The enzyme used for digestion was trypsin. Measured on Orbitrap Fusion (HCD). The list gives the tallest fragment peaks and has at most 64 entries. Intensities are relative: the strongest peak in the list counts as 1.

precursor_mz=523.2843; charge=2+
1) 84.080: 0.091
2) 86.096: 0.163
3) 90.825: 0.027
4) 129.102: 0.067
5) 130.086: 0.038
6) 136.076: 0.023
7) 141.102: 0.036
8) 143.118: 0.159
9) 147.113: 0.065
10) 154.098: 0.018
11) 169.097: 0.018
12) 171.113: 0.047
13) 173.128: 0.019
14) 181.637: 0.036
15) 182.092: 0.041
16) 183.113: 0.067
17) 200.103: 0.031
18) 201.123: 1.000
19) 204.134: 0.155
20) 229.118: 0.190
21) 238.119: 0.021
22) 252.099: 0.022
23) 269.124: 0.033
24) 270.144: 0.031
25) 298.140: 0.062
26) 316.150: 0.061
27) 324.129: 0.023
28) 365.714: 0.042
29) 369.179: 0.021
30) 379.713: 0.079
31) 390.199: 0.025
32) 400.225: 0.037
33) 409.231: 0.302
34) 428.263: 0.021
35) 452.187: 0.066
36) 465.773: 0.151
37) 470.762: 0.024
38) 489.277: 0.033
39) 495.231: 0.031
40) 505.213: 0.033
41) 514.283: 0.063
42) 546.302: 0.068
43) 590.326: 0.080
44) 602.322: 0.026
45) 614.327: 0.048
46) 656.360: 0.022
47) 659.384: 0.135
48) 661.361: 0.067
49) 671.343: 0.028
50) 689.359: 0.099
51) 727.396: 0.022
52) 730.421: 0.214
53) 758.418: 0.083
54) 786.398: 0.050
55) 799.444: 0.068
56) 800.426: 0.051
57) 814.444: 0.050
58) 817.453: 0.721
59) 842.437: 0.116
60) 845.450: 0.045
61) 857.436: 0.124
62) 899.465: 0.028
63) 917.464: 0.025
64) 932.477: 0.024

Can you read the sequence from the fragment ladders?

For the precursor at m/z 523.2843 in charge state 2+, the neutral mass is 1044.554 Da.

With water plus a proton (19.018) as the starting point, the y ladder from the C-terminus reads:
y1 147.113: +128.095 = K
y2 204.134: +57.021 = G
y 390.199: +186.065 = a gap consistent with W, or A + D, or E + G
y 546.302: +156.103 = R
y 659.384: +113.082 = L/I
y 730.421: +71.037 = A
y 817.453: +87.032 = S
The gap from the last y ion to the whole peptide (MH+) is 228.11, which corresponds to a gap consistent with D + L/I, or E + V, or M + P

b series from the N-terminal end, starting value H+ (1.007):
b2 229.118: +228.111 = a gap consistent with D + L/I, or E + V, or M + P
b3 316.150: +87.032 = S
b 842.437: +526.287 = a gap of unknown composition
b 899.465: +57.028 = G
The gap from the last b ion to the whole peptide (MH+, less water) is 128.09, which corresponds to K

Combined: [228.111 Da]SALR[186.065 Da]GK. These steps give only the mass of each gap. Read L as L or I.

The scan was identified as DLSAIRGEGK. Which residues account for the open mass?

228.111 Da is DL, whose residues add up to 228.111.
186.065 Da is GE, whose residues add up to 186.064.
Total: 1044.556 Da calculated, 1044.554 Da from the precursor.

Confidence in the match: very high, 99%
Marked peaks: {"a2": 201.123, "y8": 817.453, "y8²⁺": 409.231, "y7": 730.421, "b2": 229.118, "imm(L/I)": 86.096, "y2": 204.134, "y9²⁺": 465.773, "y6": 659.384, "b8": 842.437, "imm(K-NH3)": 84.080, "y5": 546.302, "y8-H2O": 799.444, "y1-H2O": 129.102, "y1": 147.113, "precursor-H2O²⁺": 514.283, "b3-H2O": 298.140, "b3": 316.150, "y8-NH3": 800.426, "a8": 814.444, "y7²⁺": 365.714, "y1-NH3": 130.086, "y8-H2O²⁺": 400.225, "b9": 899.465, "y4": 390.199, "int(SAIR)": 428.263, "b4-H2O": 369.179}